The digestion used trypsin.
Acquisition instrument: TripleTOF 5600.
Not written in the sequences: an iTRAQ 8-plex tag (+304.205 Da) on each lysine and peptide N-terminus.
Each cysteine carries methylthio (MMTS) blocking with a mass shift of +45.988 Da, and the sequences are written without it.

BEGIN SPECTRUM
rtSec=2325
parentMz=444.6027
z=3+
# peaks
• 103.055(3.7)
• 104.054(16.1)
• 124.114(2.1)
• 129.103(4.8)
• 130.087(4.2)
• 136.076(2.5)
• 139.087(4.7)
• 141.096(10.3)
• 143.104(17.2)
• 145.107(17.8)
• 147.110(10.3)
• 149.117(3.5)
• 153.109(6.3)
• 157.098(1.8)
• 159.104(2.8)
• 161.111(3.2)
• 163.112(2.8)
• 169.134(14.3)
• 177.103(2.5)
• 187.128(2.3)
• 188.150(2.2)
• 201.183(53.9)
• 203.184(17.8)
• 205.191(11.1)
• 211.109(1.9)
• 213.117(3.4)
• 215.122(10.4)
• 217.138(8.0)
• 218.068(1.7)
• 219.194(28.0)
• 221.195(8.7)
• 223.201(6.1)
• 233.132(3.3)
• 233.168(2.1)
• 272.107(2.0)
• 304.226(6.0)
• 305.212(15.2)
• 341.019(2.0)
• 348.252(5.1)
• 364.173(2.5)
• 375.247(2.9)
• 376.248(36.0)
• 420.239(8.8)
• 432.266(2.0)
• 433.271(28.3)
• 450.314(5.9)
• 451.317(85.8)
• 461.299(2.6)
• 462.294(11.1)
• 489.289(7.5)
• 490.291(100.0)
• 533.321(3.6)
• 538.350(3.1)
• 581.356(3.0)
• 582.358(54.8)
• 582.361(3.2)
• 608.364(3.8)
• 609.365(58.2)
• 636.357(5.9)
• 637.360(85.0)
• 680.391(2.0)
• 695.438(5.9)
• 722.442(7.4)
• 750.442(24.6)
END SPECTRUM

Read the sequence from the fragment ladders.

The neutral mass calculated from the precursor m/z 444.6027 and charge 3+ is 1330.786 Da.

Reading from the C-terminal end, the y series starts at water plus a proton (19.018):
y1 451.317: +432.299 = K(+304.21)
y2 582.358: +131.041 = M
y3 695.438: +113.080 = L/I
Step from the final y ion to the whole peptide (MH+): 636.36 = residues left unassigned

We read the b series from the N-terminus, starting from a proton (1.007):
b1 376.248: +375.241 = A with the terminal +304.21
b2 433.271: +57.023 = G
b3 490.291: +57.020 = G
b4 637.360: +147.069 = F
b5 750.442: +113.082 = L/I
Mass difference, last b ion to MH+ minus H2O: 563.34 = a gap (could be K(+304.21) + M, in either order)

Match: AGGFLMK, calculated mass 1330.789 Da. Note that the steps do not separate L from I.

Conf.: near certain
Ions assigned: 490.291 b(3) | 451.317 y(1) | 637.360 b(4) | 609.365 a(4) | 582.358 y(2) | 376.248 b(1) | 433.271 b(2) | 750.442 b(5) | 104.054 immonium M | 305.212 whole tag | 462.294 a(3) | 695.438 y(3) | 348.252 a(1)